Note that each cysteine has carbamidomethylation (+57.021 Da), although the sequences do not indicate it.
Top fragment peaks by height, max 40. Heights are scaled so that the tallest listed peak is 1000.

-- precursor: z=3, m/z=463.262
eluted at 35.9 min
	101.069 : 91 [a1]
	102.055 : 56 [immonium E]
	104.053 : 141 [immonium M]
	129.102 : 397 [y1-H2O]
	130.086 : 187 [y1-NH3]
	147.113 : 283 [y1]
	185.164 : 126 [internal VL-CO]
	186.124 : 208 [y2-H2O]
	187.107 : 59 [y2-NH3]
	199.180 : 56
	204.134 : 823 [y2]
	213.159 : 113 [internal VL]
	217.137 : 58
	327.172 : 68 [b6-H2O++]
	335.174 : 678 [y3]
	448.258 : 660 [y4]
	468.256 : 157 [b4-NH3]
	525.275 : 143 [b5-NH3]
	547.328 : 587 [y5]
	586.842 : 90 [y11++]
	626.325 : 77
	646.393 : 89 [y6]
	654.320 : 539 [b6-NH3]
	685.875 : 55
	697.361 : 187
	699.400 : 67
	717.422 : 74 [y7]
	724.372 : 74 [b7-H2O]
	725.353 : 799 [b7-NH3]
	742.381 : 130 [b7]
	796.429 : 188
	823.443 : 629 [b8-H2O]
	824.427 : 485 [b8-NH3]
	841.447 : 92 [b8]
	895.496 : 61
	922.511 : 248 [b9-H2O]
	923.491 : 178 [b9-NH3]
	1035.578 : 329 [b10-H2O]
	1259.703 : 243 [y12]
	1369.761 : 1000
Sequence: QSLRGEAVVLMGK
Est. probability: 0.99
Modified residues: none | Chemical formula: C59H106N18O18S | Share of listed intensity explained: 83% | Backbone bonds with an ion: 9 of 12 | Order taken from the database: L3-E6

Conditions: Biological source: Sordaria macrospora. Sample details: strain: R19027 (wild type); genotype: wild type; genome: PRJNA391581; material: mycelium; time: 7 days; medium: BMM liquid medium; method: trypsin digestion, pH 8. The enzyme used for digestion was trypsin.